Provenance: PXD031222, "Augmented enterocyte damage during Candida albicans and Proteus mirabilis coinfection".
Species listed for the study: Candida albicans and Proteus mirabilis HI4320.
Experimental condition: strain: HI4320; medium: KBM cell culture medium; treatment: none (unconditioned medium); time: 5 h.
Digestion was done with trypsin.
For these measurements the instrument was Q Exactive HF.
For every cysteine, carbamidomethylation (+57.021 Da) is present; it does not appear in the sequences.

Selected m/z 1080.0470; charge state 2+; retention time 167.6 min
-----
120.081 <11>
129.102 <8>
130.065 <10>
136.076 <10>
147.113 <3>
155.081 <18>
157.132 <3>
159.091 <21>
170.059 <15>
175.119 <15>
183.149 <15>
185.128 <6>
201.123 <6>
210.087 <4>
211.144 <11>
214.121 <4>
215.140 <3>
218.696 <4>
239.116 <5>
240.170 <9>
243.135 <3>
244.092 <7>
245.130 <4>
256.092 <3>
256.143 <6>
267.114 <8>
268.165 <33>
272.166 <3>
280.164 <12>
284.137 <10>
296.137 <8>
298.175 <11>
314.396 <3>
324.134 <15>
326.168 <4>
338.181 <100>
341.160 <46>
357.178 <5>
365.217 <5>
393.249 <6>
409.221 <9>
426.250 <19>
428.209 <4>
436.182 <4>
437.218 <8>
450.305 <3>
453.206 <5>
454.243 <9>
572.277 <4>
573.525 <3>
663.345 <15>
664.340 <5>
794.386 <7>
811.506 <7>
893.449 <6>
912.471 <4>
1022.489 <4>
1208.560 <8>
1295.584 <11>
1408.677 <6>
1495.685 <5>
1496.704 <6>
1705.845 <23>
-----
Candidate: WPGLPLSLSGEEVMPLDYR
Estimated probability: 0.99
Mods: none
Molecular formula: C99H151N23O29S
Error: +1.2 ppm
Share of listed intensity explained: 69%
Bonds covered: 14 of 18
Precursor neutral mass: 2158.079 Da
Assigned peaks: 338.181 y(2), 341.160 b(3), 268.165 int PGL, 1705.845 y(15), 159.091 Imm-W, 426.250 a(4), 155.081 int PG, 663.345 y(5), 183.149 int LP-CO, 175.119 y(1), 280.164 int PLS-H2O, 298.175 int PLS, 211.144 int LP, 1295.584 y(11), 284.137 b(2), 136.076 Imm-Y, 454.243 b(4), 1208.560 y(10), 794.386 y(6), 893.449 y(7), 256.143 a(2), 201.123 int LS, 1408.677 y(12), 453.206 y(3), 1495.685 y(13), 365.217 int PGLP, 1022.489 y(8), 436.182 y(3)-NH3, 326.168 int PLD